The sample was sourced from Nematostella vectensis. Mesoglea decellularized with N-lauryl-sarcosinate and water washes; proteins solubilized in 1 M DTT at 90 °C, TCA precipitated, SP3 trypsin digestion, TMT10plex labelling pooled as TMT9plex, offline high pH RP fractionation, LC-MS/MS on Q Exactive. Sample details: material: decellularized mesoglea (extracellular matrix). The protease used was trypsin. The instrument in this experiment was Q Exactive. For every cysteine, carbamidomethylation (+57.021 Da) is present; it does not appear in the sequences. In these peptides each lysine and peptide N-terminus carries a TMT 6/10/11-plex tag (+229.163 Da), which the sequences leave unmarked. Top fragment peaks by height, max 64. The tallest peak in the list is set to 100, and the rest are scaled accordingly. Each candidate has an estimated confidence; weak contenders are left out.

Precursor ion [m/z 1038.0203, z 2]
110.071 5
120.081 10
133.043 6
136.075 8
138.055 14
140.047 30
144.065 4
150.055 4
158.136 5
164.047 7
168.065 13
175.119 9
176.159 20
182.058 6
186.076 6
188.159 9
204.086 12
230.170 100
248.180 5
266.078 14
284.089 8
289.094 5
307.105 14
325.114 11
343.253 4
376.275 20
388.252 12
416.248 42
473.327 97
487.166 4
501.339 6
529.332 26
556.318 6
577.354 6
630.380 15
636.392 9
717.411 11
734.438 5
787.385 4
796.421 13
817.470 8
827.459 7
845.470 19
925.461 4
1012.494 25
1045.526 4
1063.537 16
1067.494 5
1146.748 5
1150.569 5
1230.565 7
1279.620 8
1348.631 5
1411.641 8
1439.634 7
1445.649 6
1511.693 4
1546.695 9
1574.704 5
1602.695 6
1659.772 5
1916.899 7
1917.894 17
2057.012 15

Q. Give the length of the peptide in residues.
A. Residues: 12.

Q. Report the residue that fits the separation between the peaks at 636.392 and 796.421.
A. A gap of 160.029 fits cysteine (C) with carbamidomethylation, residue mass 160.031.

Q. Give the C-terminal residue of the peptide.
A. That is lysine (K).

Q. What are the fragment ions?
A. 133.043 = C(cam) immonium; 136.075 = Y immonium; 230.170 = intact tag; 376.275 = y1; 388.252 = a1; 416.248 = b1; 473.327 = y2; 501.339 = a2; 529.332 = b2; 630.380 = b3; 636.392 = y3; 717.411 = b4; 796.421 = y4; 817.470 = a5; 827.459 = b5-H2O; 845.470 = b5; 925.461 = y5; 1012.494 = y6; 1045.526 = b6-H2O; 1063.537 = b6; 1150.569 = b7; 1230.565 = y7; 1279.620 = b8; 1411.641 = a9; 1439.634 = b9; 1445.649 = y9; 1546.695 = y10; 1574.704 = a10; 1602.695 = b10; 1659.772 = y11

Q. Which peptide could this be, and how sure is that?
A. WLTSQW[Dioxidation]SECYPK
Assignment confidence: 90%
Competing matches: n/a

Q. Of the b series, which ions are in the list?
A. b1, b2, b3, b4, b5, b6, b7, b8, b9 and b10.

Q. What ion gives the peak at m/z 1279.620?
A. m/z 1279.620, ion b8, the first 8 residues (WLTSQWSE), charge 1+.

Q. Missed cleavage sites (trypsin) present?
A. None were missed.

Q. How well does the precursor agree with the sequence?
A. The error is +1.2 ppm, given a calculated m/z of 1038.0191.